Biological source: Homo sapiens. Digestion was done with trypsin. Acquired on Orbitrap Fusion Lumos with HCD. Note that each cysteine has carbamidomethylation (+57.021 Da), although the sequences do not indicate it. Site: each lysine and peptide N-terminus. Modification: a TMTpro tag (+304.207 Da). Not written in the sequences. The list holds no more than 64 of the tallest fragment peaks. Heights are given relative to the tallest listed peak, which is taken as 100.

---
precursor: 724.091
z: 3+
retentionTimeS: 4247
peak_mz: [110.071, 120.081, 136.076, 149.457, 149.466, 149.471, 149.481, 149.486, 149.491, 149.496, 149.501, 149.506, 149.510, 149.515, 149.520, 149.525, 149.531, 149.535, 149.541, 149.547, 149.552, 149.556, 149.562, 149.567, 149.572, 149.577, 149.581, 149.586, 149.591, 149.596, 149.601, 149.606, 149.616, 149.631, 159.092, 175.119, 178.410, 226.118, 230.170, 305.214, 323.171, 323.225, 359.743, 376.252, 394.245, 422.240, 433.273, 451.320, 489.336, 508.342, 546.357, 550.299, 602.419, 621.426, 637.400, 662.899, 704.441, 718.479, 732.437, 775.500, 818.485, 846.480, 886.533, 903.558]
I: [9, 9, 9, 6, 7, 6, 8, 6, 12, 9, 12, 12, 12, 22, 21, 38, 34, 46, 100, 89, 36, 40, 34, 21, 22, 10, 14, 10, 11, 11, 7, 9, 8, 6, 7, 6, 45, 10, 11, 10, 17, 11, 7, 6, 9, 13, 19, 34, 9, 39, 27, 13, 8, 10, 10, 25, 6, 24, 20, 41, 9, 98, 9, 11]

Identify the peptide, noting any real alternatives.
QLWNPPQVQGPLGK [almost certain, 99%]

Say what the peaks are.
451.320 y(1) | 508.342 y(2) | 621.426 y(3) | 718.479 y(4) | 359.743 y(4)²⁺ | 775.500 y(5) | 903.558 y(6) | 662.899 y(10)²⁺ | 433.273 b(1) | 546.357 b(2) | 732.437 b(3) | 846.480 b(4) | 886.533 y(6)-NH3 | 704.441 a(3) | 818.485 a(4) | 323.171 internal PPQ | 422.240 internal PPQV | 550.299 internal PPQVQ | 159.092 Imm-W | 305.214 whole tag

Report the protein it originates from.
Nonsense-mediated mRNA decay factor SMG7 (SMG7, Q92540), residues 799 to 812.